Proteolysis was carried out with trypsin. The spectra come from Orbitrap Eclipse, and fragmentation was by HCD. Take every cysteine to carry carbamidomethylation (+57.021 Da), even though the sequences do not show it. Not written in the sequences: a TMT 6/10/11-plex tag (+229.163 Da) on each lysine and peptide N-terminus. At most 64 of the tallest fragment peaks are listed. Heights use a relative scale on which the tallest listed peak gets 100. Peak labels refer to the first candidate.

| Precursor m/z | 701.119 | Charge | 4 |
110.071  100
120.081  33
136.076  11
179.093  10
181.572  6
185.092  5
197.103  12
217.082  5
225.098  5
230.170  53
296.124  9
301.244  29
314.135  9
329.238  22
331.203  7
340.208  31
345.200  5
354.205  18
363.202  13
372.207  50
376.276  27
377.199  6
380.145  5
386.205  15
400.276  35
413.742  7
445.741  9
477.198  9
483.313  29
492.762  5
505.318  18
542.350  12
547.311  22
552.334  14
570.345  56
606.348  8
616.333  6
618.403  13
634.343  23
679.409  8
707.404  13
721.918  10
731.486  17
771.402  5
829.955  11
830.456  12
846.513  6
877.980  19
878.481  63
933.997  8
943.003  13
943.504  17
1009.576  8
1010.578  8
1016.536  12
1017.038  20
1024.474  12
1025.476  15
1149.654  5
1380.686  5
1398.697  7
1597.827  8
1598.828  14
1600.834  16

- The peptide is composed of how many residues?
  It has 19 residues.

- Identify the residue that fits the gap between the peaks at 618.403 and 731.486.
  The step is 113.083; leucine or isoleucine (L/I) has residue mass 113.084 and matches it.

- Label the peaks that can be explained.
  m/z 110.071: H immonium
m/z 120.081: F immonium
m/z 136.076: Y immonium
m/z 230.170: cleaved tag
m/z 296.124: int(EPS-H2O)
m/z 301.244: a_1
m/z 314.135: int(EPS)
m/z 329.238: b_1
m/z 376.276: y_1
m/z 377.199: b_5-H2O(2+)
m/z 380.145: int(SEY)
m/z 386.205: b_5(2+)
m/z 400.276: b_2
m/z 477.198: int(PSEY)
m/z 483.313: b_3-CH4SO
m/z 505.318: y_2
m/z 547.311: b_3
m/z 570.345: b_4-CH4SO
m/z 606.348: a_4
m/z 616.333: b_4-H2O
m/z 618.403: y_3
m/z 634.343: b_4
m/z 707.404: b_5-CH4SO
m/z 731.486: y_4
m/z 771.402: b_5
m/z 846.513: y_5
m/z 877.980: y_12(2+)
m/z 1009.576: y_6
m/z 1010.578: y_6 M+1

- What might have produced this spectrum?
  VAM(ox)SHFEPSEYIRYDLLEK
How sure: 99%
Also possible: nothing close

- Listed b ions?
  b1, b2, b3, b4 and b5.

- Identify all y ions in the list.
  y1, y2, y3, y4, y5, y6 and y12.

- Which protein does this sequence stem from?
  Aconitate hydratase, mitochondrial (Aco2, Q99KI0), residues 32 to 50.